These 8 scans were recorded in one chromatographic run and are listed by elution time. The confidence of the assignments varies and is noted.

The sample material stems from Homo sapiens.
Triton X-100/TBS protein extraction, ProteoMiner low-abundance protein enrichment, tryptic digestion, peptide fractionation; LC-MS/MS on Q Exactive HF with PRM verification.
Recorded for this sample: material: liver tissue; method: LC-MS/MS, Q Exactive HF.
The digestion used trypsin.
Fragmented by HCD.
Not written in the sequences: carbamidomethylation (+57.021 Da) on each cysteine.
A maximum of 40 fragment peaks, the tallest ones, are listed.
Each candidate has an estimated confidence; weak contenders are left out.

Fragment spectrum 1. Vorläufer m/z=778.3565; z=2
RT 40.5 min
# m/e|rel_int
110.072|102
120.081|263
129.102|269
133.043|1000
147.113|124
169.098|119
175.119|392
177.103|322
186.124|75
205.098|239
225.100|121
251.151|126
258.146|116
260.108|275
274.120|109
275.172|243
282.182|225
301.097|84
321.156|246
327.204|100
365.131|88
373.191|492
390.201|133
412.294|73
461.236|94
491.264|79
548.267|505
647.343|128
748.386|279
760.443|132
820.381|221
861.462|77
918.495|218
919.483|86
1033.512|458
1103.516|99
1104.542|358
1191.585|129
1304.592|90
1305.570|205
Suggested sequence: GFCSAN(+0.98)GITVSADQK - 99%
Monoisotopic mass: 1554.6984 Da; Source protein: Serum paraoxonase/lactonase 3 (PON3, Q15166); Residues: 218-232; Protein's organism: Homo sapiens; Measured neutral mass: 1554.698 Da
Assigned peaks:
mz,ion
147.113,y1+
275.172,y2+
390.201,y3+
461.236,y4+
548.267,y5+
647.343,y6+
748.386,y7+
861.462,y8+
918.495,y9+
1033.512,y10+
1104.542,y11+
1191.585,y12+
205.098,b2+
365.131,b3+
129.102,y1-H2O+
258.146,y2-NH3+
177.103,a2+
120.081,F immonium
133.043,C(cam) immonium

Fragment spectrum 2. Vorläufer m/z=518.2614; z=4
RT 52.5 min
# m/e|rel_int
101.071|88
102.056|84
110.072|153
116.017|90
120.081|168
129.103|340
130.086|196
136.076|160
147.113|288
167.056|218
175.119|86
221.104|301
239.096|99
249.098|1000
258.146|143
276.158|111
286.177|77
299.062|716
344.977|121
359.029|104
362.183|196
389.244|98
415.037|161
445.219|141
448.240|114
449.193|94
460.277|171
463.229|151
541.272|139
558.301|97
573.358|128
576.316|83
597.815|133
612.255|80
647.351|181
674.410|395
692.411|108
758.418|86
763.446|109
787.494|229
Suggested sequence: QFTPCQLLADHANSPNKK selected as M+1 - 90%
Monoisotopic mass: 2068.0160 Da; Source protein: Trifunctional enzyme subunit alpha, mitochondrial (HADHA, P40939); Residues: 743-760; Protein's organism: Homo sapiens; Measured neutral mass: 2069.016 Da (M+1 peak)
Assigned peaks:
mz,ion
147.113,y1+
758.418,y7+
448.240,y8++
541.272,y10++
597.815,y11++
129.103,y1-H2O+
130.086,y1-NH3+
101.071,a1+
110.072,H immonium
120.081,F immonium

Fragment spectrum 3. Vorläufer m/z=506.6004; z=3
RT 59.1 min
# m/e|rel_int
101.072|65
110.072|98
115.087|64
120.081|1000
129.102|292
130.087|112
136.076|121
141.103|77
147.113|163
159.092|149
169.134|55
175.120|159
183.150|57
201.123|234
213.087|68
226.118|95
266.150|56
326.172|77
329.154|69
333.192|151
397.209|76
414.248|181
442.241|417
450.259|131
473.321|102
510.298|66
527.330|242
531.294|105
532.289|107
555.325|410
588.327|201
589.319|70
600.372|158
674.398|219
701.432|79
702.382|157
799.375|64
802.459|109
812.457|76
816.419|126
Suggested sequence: DRGIIFNNGPTWK - 99%
Monoisotopic mass: 1516.7787 Da; Source protein: Cytochrome P450 2E1 (CYP2E1, P05181); Residues: 111-123; Protein's organism: Homo sapiens; Measured neutral mass: 1516.779 Da
Assigned peaks:
mz,ion
147.113,y1+
333.192,y2+
531.294,y4+
266.150,y4++
329.154,b3+
442.241,b4+
555.325,b5+
129.102,y1-H2O+
130.087,y1-NH3+
799.375,y7-NH3+
414.248,a4+
527.330,a5+
120.081,F immonium
159.092,W immonium

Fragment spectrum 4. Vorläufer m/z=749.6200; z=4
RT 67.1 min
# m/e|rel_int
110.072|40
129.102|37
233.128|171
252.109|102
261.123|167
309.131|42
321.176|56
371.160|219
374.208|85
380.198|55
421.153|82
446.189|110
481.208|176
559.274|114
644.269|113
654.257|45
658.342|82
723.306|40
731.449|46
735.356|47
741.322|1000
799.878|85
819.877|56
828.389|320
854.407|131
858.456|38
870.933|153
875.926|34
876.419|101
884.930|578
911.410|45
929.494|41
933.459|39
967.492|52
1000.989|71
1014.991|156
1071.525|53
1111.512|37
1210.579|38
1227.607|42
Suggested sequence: NHGHIVTVASVCGHEGIPYLIPYCSSK - 99%
Monoisotopic mass: 2994.4480 Da; Source protein: 17-beta-hydroxysteroid dehydrogenase 13 (HSD17B13, Q7Z5P4); Residues: 163-189; Protein's organism: Homo sapiens; Measured neutral mass: 2994.451 Da
Assigned peaks:
mz,ion
321.176,y3+
481.208,y4+
644.269,y5+
741.322,y6+
854.407,y7+
967.492,y8+
1227.607,y10+
252.109,b2+
309.131,b3+
446.189,b4+
559.274,b5+
658.342,b6+
380.198,b7++
858.456,b8+
929.494,b9+
735.356,b14++
799.878,b15++
828.389,b16++
884.930,b17++
933.459,b18++
1014.991,b19++
1071.525,b20++
129.102,y1-H2O+
723.306,y6-H2O+
1210.579,y10-NH3+
819.877,b16-NH3++
875.926,b17-H2O++
876.419,b17-NH3++
233.128,internal-PY-CO
261.123,internal-PY
374.208,internal-IPY
421.153,internal-PYC
110.072,H immonium

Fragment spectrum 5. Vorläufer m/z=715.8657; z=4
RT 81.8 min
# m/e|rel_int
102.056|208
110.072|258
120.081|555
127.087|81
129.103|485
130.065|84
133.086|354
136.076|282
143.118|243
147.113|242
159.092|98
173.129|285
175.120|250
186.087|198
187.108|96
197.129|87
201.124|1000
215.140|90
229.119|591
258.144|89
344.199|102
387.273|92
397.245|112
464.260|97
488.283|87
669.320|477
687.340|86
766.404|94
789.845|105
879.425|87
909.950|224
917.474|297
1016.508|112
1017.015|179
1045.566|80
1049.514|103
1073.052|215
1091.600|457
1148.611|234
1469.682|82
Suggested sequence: VEAN(+0.98)STLLNVHIVFEGEKEFDQNVK - 80%
Measured neutral mass: 2859.434 Da
Assigned peaks:
mz,ion
147.113,y1+
488.283,y4+
879.425,y7+
1469.682,y12+
909.950,y15++
1016.508,y17++
1073.052,y18++
229.119,b2+
129.103,y1-H2O+
201.124,a2+
464.260,internal-LNVH
102.056,E immonium
110.072,H immonium
120.081,F immonium
1017.015,y17++ 13C

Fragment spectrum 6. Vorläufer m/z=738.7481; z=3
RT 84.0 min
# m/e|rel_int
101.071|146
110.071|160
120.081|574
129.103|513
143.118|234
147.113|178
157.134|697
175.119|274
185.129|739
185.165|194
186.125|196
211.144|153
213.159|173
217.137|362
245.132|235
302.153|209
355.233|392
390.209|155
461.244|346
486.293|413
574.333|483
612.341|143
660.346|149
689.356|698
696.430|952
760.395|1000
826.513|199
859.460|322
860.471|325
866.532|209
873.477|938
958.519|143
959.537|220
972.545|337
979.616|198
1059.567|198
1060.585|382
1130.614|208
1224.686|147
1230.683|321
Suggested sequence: LAFGKPLVEQGTVLADIAQSR selected as M+1 - 90%
Monoisotopic mass: 2212.2216 Da; Source protein: Acyl-CoA dehydrogenase family member 10 (ACAD10, Q6JQN1); Residues: 944-964; Protein's organism: Homo sapiens; Measured neutral mass: 2213.222 Da (M+1 peak)
Assigned peaks:
mz,ion
175.119,y1+
390.209,y3+
461.244,y4+
574.333,y5+
689.356,y6+
760.395,y7+
873.477,y8+
972.545,y9+
1130.614,y11+
185.129,b2+
826.513,b8+
612.341,b12-H2O++
157.134,a2+
185.165,internal-LV-CO
186.125,internal-GK
211.144,internal-PL
213.159,internal-LV
101.071,Q immonium
120.081,F immonium

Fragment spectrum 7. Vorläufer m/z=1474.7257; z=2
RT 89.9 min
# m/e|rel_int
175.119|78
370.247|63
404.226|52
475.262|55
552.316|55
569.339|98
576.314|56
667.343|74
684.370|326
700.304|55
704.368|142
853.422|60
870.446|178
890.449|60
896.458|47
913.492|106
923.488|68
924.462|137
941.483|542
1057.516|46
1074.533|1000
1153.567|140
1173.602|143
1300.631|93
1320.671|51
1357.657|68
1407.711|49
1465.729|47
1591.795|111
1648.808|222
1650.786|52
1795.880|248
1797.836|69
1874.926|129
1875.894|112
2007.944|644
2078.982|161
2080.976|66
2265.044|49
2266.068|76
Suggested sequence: KLQQADWAPDFGPSSFVPSWGATATGAR - 99%
Monoisotopic mass: 2947.4253 Da; Source protein: Formimidoyltransferase-cyclodeaminase (FTCD, O95954); Residues: 152-179; Protein's organism: Homo sapiens; Measured neutral mass: 2947.437 Da
Assigned peaks:
mz,ion
175.119,y1+
404.226,y4+
475.262,y5+
576.314,y6+
704.368,y8+
890.449,y9+
1074.533,y11+
1173.602,y12+
1320.671,y13+
1407.711,y14+
1591.795,y16+
1648.808,y17+
1795.880,y18+
2007.944,y20+
2078.982,y21+
2265.044,y22+
370.247,b3+
569.339,b5+
684.370,b6+
870.446,b7+
941.483,b8+
1153.567,b10+
1300.631,b11+
1357.657,b12+
1874.926,b17+
1057.516,y11-NH3+
552.316,b5-NH3+
667.343,b6-NH3+
853.422,b7-NH3+
923.488,b8-H2O+
924.462,b8-NH3+
913.492,a8+
1465.729,prec-H2O++

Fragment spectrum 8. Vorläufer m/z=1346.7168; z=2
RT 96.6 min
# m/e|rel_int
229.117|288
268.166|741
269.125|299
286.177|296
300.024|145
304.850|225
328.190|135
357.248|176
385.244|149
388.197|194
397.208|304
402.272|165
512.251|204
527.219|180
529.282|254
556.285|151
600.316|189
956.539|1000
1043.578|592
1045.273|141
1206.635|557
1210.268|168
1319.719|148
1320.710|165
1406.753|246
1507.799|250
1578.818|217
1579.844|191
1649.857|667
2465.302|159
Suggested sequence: VSVVEPGNFIAATSLYSPESIQAIAK selected as M+1 - 90%
Monoisotopic mass: 2690.4167 Da; Source protein: D-beta-hydroxybutyrate dehydrogenase, mitochondrial (BDH1, Q02338); Residues: 233-258; Protein's organism: Homo sapiens; Measured neutral mass: 2691.419 Da (M+1 peak)
Assigned peaks:
mz,ion
402.272,y4+
956.539,y9+
1043.578,y10+
1206.635,y11+
1319.719,y12+
1406.753,y13+
1507.799,y14+
286.177,b3+
385.244,b4+
268.166,b3-H2O+
357.248,a4+
229.117,internal-VE
269.125,internal-PGN
600.316,internal-PGNFIA